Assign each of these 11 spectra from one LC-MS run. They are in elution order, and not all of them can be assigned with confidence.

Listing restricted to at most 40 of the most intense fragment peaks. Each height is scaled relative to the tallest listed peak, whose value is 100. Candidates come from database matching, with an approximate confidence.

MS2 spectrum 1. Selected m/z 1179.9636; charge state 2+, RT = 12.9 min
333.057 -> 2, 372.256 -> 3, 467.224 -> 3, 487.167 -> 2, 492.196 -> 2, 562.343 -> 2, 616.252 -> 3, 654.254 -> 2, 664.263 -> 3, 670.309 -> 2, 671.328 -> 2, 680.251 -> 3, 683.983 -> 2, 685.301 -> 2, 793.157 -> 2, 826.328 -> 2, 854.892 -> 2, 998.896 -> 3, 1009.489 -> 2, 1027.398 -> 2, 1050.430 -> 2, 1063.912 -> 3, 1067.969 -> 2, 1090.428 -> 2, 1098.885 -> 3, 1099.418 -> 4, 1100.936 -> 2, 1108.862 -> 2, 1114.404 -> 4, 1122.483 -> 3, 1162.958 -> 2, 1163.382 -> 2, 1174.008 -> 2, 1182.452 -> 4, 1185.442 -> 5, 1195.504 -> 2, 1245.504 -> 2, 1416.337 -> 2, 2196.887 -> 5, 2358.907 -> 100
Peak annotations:
492.196 → y5
826.328 → y9
1027.398 → y12 +GGS
654.254 → b9
1245.504 → b16
998.896 → b25^2
2196.887 → b27 +EA
What it could be:
#1 GGSGGSHGGGSGFGGESGGSYGGGEEASG (confidence 0.90)

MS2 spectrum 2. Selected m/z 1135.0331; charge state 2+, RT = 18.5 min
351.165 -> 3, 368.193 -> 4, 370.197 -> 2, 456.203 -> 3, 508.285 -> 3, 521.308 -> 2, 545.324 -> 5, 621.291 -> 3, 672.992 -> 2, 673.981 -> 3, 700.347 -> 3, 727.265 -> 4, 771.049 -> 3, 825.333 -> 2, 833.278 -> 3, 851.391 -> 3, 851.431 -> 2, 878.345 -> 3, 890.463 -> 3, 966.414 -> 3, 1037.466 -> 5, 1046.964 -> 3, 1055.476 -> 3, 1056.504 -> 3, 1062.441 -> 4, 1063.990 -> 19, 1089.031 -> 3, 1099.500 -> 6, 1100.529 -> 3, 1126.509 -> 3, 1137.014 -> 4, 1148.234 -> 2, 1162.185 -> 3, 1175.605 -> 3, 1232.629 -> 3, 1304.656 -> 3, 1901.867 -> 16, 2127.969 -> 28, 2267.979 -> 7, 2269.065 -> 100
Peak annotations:
545.324 → y5
890.463 → y10
1175.605 → y13 +PST
1232.629 → y14 +G
1901.867 → y21
1063.990 → y23^2 +PQ
1099.500 → y24^2 +A
368.193 → b4
851.391 → b9
966.414 → b10 +D
1037.466 → b11 +A
1055.476 → y23-17^2
351.165 → b4-17
1126.509 → parent-17^2
2269.065 → parent
What it could be:
#1 AAPQPAEDADAGPSTSGGGSGVIEK (confidence 0.90)

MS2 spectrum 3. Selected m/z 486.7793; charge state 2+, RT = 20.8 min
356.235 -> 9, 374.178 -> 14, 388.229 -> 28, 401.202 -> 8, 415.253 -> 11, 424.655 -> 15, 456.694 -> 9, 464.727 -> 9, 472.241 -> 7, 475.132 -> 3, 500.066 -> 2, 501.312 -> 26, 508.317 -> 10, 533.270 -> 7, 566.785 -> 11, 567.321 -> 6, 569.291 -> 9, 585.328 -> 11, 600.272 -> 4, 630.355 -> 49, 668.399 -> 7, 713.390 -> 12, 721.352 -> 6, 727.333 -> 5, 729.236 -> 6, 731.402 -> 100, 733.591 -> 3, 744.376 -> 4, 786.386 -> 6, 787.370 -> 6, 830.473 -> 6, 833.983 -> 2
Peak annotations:
388.229 → y4
501.312 → y5 +L
630.355 → y6 +E
731.402 → y7 +T
830.473 → y8 +V
472.241 → b5
585.328 → b6 +L
713.390 → y7-18
401.202 → int. AVTE
What it could be:
#1 AAVTELAAAR (confidence 0.99)

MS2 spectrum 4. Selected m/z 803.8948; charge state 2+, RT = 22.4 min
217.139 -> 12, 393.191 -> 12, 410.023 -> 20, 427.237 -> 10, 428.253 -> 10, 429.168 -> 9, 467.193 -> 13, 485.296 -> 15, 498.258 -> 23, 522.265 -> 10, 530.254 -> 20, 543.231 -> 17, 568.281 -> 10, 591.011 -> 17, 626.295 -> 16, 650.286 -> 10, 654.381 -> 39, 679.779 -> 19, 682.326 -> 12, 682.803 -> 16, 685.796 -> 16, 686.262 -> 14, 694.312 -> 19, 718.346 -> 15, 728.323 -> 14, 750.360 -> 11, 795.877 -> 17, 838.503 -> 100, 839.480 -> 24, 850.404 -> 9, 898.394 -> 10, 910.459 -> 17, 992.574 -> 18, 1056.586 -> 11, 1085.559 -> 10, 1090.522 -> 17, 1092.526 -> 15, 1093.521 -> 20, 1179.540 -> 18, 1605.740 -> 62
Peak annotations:
393.191 → y3 +SMR
650.286 → y5 +QE
850.404 → y7 +TV
1092.526 → y9 +NQ
1179.540 → y10 +S
682.326 → y12^2 +AI
428.253 → b5
1085.559 → b11
1093.521 → y9 iso1
What it could be:
#1 TAAAISNQTVQESMR (confidence 0.90)

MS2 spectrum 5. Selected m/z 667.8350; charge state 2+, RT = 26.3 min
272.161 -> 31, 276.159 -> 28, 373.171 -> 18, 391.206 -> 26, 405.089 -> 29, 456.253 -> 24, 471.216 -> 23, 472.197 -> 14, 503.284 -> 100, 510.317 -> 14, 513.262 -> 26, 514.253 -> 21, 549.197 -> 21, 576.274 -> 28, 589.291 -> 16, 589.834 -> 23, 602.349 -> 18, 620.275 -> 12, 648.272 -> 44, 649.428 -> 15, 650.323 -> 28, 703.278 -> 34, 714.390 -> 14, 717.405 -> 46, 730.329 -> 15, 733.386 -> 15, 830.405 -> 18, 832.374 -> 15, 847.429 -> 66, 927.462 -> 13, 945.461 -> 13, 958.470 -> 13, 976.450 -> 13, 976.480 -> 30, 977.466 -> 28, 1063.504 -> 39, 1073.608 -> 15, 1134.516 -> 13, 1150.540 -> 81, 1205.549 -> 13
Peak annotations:
276.159 → y2 +EK
503.284 → y4 +LN
602.349 → y5 +V
733.386 → y6 +M
847.429 → y7 +N
976.480 → y8 +E
1063.504 → y9 +S
1150.540 → y10 +S
272.161 → b3 +AIS
832.374 → b8
945.461 → b9 +L
373.171 → y3-17
830.405 → y7-17
958.470 → y8-18
927.462 → b9-18
What it could be:
#1 AISSENMVLNEK (confidence 0.99)

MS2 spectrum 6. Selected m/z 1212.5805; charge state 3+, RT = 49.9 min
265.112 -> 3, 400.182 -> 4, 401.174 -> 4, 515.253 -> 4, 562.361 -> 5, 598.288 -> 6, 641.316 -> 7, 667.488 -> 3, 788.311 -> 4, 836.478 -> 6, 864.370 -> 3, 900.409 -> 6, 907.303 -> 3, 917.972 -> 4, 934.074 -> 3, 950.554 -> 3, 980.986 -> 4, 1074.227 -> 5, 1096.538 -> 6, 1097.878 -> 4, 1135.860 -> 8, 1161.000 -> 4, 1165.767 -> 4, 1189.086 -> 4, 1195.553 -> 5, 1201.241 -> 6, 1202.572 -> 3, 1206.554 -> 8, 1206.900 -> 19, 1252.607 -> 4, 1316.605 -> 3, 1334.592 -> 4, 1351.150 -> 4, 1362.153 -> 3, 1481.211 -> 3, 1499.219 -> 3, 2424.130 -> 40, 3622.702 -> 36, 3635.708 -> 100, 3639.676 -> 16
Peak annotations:
2424.130 → y25
1189.086 → b26^2
598.288 → y6-18
1481.211 → y31-18^2
1096.538 → b13-17
1206.900 → parent-17^3
What it could be:
#1 (+27.99)-AAAAATATRAAASVNMSTSAATRASSTGPTTEGDGP(+15.99)GVR (confidence 0.30)
#2 none of these (confidence 0.70)

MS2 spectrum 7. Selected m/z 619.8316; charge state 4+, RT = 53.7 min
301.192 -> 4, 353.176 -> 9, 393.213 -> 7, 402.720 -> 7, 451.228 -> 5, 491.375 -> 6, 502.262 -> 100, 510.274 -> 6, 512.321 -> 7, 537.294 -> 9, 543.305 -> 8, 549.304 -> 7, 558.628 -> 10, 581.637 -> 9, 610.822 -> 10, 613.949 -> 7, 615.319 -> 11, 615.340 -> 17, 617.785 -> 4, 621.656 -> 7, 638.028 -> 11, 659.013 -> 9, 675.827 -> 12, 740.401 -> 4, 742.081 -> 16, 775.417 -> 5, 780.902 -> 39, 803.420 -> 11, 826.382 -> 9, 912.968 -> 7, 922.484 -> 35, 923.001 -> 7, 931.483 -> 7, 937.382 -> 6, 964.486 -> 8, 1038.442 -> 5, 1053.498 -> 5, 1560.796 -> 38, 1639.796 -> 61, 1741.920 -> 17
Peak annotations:
502.262 → y4
615.340 → y5 +L
803.420 → y7 +ST
740.401 → y13^2
675.827 → b12^2
1560.796 → b14 +PL
780.902 → b14^2
558.628 → b15^3 +L
931.483 → b17^2 +ST
659.013 → b18^3 +L
393.213 → y7-18^2
922.484 → b17-18^2
615.319 → parent-18^4
What it could be:
#1 FSN(+0.98)PRPSPIDHTPLLSTLPETR (confidence 0.70)
#2 none of these (confidence 0.30)

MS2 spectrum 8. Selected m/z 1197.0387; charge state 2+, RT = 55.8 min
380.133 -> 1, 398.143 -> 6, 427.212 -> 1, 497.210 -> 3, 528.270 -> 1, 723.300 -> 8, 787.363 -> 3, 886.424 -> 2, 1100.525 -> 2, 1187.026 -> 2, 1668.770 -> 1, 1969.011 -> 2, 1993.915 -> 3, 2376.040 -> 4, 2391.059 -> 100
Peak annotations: none made
What it could be: no peptide assigned

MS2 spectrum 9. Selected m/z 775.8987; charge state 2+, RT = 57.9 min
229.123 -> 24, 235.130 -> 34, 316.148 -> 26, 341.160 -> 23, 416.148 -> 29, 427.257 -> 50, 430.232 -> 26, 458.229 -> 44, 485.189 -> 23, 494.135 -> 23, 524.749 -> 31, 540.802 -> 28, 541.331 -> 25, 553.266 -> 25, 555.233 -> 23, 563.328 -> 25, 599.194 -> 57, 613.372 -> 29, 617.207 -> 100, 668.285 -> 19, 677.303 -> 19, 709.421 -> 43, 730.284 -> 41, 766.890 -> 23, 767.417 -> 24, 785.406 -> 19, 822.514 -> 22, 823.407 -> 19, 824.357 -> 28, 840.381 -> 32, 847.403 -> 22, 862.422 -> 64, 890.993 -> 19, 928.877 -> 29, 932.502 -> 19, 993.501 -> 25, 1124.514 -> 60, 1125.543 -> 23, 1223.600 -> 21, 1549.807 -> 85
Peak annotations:
862.422 → y8
1124.514 → y10 +FD
1223.600 → y11 +V
427.257 → b4
766.890 → parent-18^2
What it could be:
#1 DLVVFDSN(+0.98)SIAVDR (confidence 0.40)
#2 none of these (confidence 0.60)

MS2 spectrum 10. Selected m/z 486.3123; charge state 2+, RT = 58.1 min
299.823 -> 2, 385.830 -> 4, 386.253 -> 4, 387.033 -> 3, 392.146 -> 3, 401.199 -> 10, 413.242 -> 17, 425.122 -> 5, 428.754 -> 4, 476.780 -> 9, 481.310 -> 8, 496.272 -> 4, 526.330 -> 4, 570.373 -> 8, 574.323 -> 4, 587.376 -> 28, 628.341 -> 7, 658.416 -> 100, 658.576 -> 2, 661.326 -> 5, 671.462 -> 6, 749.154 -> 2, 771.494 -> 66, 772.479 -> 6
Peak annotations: none made
What it could be: unidentified

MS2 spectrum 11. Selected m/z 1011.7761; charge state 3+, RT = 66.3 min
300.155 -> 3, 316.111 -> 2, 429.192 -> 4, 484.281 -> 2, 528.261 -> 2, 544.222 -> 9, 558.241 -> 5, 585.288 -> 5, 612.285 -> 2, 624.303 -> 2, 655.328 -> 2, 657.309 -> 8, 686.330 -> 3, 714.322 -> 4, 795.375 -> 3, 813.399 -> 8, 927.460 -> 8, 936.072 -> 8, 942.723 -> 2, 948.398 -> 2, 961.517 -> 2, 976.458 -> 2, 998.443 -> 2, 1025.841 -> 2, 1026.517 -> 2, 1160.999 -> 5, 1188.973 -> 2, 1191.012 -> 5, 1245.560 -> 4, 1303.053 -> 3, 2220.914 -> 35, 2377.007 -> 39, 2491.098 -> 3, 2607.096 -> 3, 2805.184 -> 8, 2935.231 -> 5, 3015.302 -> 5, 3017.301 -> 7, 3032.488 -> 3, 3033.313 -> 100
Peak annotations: none made
What it could be: none found

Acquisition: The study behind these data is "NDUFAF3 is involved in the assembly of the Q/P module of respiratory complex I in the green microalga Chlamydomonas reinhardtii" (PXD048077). Sample origin: Chlamydomonas reinhardtii. Conditions of this sample: material: purified mitochondria; extract: immunoprecipitation eluate. The proteins underwent trypsin digestion. Spectrometer: Q Exactive.